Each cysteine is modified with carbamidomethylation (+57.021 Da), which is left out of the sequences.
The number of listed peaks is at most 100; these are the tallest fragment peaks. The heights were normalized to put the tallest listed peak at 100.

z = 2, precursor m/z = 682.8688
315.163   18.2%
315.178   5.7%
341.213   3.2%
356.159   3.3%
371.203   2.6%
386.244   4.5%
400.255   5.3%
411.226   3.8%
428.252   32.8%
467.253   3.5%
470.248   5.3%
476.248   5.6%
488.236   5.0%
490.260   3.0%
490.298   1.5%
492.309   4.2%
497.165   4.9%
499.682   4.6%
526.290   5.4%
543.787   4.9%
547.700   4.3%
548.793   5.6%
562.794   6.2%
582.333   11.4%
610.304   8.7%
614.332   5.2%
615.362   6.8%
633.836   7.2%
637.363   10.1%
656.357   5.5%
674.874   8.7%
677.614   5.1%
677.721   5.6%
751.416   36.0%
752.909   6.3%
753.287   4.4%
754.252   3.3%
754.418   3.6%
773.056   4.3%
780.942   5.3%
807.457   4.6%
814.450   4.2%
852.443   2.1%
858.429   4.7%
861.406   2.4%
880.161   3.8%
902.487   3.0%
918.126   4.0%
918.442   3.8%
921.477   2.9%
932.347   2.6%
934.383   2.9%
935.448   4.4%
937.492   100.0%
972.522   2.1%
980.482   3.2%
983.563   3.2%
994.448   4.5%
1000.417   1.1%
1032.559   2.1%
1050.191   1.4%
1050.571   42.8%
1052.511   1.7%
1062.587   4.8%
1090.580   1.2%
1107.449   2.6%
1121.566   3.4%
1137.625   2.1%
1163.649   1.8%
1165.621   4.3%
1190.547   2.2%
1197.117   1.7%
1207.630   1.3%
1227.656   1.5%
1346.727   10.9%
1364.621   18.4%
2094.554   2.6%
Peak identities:
y3: 490.298
y4: 637.363
y5: 751.416
y6: 937.492
y7: 1050.571
y8: 1163.649
y8++: 582.333
b3: 315.163
b4: 428.252
b5: 614.332
y7-H2O: 1032.559
b4-NH3: 411.226
b7-NH3: 858.429
a4: 400.255
int. NFK(hib): 476.248
Likeliest peptide: SNLIWNFK(hib)TR 90%
Calculated mass: 1363.7248 Da
Precursor mass error: -1.3 ppm
Share of listed intensity explained: 51%
Bonds covered: 6 of 9
Protein: DnaJ heat shock protein family (Hsp40) member C13 (Dnajc13, D4AFX7)
Species: Mus musculus
Observed mass: 1363.723 Da
Residues the ladder does not order: S1-N2, K8-R10

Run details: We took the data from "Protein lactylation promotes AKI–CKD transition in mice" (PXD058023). Biological source: Mus musculus. Conditions of this sample: material: kidney. Enzyme: trypsin. Spectra from timsTOF Pro. Note that fragments of known charge are reported as if singly charged.